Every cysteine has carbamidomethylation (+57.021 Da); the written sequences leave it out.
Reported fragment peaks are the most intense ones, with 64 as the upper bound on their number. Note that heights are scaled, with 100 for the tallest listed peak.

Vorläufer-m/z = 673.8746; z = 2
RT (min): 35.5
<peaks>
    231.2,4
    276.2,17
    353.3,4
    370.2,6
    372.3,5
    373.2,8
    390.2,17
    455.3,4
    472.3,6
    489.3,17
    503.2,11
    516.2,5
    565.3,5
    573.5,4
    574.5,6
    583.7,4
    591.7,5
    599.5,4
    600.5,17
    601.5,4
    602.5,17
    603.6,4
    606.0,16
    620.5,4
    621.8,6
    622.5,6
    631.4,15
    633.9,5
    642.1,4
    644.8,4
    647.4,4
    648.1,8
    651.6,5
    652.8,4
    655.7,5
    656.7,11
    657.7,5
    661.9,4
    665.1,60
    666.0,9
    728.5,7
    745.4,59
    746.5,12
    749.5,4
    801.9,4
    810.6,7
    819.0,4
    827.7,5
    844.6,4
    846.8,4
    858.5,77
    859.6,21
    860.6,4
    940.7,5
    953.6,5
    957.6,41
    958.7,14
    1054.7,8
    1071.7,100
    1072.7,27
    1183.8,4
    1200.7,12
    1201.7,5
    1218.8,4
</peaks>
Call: FKNVINQINEK
Confidence: 50%
Close rivals: FKNVINQLNEK (prob. 50%)
Matched peaks for the first candidate:
y4 503.2
y5 +Q 631.4
y6 +N 745.4
y7 +I 858.5
y8 +V 957.6
y9 +N 1071.7
y10^2 +K 600.5
b4 489.3
b5 +I 602.5
b7 +NQ 844.6
b10 +INE 1200.7
b4-NH3 472.3
b10-NH3 1183.8
a5 574.5
y2 or b2 276.2
y3 or b3 390.2
b9-NH3 or y9-NH3 1054.7
parent-H2O^2 665.1
b5 iso1 603.6
y6 iso1 746.5
y7 iso1 859.6
y8 iso1 958.7
y9 iso1 1072.7
b10 iso1 1201.7

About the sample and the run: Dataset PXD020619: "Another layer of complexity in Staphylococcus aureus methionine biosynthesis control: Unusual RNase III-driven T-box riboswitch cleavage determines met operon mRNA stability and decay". Taxon: Staphylococcus aureus subsp. aureus str. Newman. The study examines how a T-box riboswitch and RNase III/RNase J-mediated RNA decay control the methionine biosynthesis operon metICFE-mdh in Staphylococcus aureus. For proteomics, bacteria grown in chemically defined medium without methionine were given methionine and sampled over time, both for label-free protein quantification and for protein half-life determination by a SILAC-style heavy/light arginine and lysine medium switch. Experimental condition: strain: Newman; material: cells; medium: chemically defined medium without methionine; treatment: methionine addition after methionine deprivation; dose: 10 mM methionine; time: 240 min after methionine addition; method: Orbitrap Elite, label-free. Proteins were digested with trypsin. Fragmented by CID. Fragment masses are of low resolution, good to about 0.5 m/z.